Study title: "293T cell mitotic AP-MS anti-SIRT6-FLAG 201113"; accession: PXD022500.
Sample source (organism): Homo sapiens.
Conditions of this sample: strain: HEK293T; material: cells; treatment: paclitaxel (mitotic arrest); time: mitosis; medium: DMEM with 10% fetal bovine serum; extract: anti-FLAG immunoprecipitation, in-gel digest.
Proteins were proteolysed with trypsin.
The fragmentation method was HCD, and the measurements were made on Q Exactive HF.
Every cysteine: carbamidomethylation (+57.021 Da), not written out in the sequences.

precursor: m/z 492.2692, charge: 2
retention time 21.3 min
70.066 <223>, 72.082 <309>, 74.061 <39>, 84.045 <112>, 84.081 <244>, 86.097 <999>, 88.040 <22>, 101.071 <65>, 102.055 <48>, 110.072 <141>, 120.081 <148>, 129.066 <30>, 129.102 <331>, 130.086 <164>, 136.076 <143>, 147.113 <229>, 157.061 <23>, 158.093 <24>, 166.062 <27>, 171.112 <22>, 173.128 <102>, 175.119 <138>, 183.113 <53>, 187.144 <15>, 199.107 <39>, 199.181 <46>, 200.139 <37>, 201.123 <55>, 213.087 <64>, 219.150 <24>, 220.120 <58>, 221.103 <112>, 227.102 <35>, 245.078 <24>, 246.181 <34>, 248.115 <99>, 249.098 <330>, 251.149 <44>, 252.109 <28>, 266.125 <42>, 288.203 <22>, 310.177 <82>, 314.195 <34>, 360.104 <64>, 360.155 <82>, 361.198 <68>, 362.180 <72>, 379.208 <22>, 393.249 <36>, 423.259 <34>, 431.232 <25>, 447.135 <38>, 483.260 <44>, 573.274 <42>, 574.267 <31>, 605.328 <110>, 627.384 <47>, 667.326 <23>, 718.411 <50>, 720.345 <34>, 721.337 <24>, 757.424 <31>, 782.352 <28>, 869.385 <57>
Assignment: QHLPDFVK - 0.99
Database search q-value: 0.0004
Fragment matches: 70.066 is P immonium, 72.082 is V immonium, 84.045 is Q-17 immonium, 84.081 is K-17 immonium, 86.097 is L/I immonium, 88.040 is D immonium, 101.071 is a1, 110.072 is H immonium, 120.081 is F immonium, 129.102 is y1-18, 130.086 is y1-17, 147.113 is y1, 213.087 is int(PD), 246.181 is y2, 248.115 is b2-18, 249.098 is b2-17, 251.149 is int(HL), 266.125 is b2, 360.155 is int(PDF), 361.198 is b3-18, 362.180 is b3-17, 379.208 is b3, 393.249 is y3, 483.260 is prec-18^2, 573.274 is b5-18, 574.267 is b5-17, 605.328 is y5, 718.411 is y6, 720.345 is b6-18